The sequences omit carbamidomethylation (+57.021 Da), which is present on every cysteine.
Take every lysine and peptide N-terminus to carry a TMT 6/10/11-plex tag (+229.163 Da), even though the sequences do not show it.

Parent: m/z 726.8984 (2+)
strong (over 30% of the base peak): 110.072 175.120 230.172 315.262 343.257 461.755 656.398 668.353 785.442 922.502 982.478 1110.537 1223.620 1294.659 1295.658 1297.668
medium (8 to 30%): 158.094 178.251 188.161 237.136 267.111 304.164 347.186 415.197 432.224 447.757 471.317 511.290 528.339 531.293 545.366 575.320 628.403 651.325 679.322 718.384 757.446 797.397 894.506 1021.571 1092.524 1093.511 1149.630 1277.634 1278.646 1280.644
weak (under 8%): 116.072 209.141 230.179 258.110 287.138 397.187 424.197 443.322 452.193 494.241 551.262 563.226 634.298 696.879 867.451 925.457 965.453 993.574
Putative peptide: LQGQEHVQER (prob. 99%)
Mods: only the fixed ones | Monoisotopic mass: 1451.7684 Da | Error: +9.5 ppm | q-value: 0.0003 | Protein's organism: Desulfitobacterium hafniense | Precursor neutral mass: 1451.782 Da | Residues the ladder does not order: none
Peak annotations: 175.120 = y1, 304.164 = y2, 432.224 = y3, 531.293 = y4, 668.353 = y5, 797.397 = y6, 925.457 = y7, 982.478 = y8, 1110.537 = y9, 343.257 = b1, 471.317 = b2, 528.339 = b3, 656.398 = b4, 785.442 = b5, 922.502 = b6, 461.755 = b6++, 1021.571 = b7, 511.290 = b7++, 1149.630 = b8, 575.320 = b8++, 158.094 = y1-NH3, 287.138 = y2-NH3, 415.197 = y3-NH3, 651.325 = y5-NH3, 965.453 = y8-NH3, 1092.524 = y9-H2O, 1093.511 = y9-NH3, 315.262 = a1, 443.322 = a2, 628.403 = a4, 757.446 = a5, 894.506 = a6, 993.574 = a7, 718.384 = parent-NH3++, 209.141 = int. HV-CO, 237.136 = int. HV, 258.110 = int. QE, 267.111 = int. EH, 452.193 = int. GQEH, 494.241 = int. QEHV, 110.072 = imm(H), 230.172 = cleaved tag

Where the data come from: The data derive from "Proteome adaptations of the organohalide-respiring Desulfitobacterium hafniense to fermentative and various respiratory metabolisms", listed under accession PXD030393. Sampled organism(s): Desulfitobacterium hafniense DCB-2. Recorded for this sample: strain: DCB-2; material: cells; extract: OFF-Gel peptide fraction; fraction: 05. Digestion enzyme: trypsin. Instrument: Orbitrap Fusion Lumos (fragmentation by HCD).